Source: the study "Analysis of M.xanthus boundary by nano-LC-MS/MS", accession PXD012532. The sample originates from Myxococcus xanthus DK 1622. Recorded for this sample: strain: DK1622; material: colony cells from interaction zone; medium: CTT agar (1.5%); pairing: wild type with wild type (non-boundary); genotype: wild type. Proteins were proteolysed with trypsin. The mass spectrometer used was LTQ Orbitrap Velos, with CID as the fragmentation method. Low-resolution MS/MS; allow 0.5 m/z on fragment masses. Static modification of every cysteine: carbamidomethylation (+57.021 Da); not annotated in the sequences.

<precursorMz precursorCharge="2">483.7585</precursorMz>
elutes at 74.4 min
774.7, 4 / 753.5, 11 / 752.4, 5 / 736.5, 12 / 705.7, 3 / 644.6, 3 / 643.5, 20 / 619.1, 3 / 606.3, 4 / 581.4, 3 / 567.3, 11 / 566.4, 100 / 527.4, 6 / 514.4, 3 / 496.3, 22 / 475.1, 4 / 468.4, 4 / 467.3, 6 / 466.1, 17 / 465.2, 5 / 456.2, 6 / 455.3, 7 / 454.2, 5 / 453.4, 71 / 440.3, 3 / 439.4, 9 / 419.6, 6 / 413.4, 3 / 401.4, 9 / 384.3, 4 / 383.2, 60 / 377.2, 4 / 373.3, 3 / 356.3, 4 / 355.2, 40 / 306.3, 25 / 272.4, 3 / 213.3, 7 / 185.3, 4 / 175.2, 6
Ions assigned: 175.2 [y1], 306.3 [y2], 453.4 [y3], 566.4 [y4], 736.5 [y6], 401.4 [b4], 514.4 [b5], 213.3 [b2-H2O], 496.3 [b5-H2O], 643.5 [b6-H2O], 373.3 [a4], 454.2 [y3 M+1], 567.3 [y4 M+1], 644.6 [b6-H2O M+1]
Call: ETGILFMR
Estimated confidence: 0.99
Other candidates: none
Precursor error: +2.1 ppm
Matched intensity: 56%
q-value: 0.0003
Species: Myxococcus xanthus
Observed mass: 965.502 Da
Order not shown by the fragments: E1-T2, G3-I4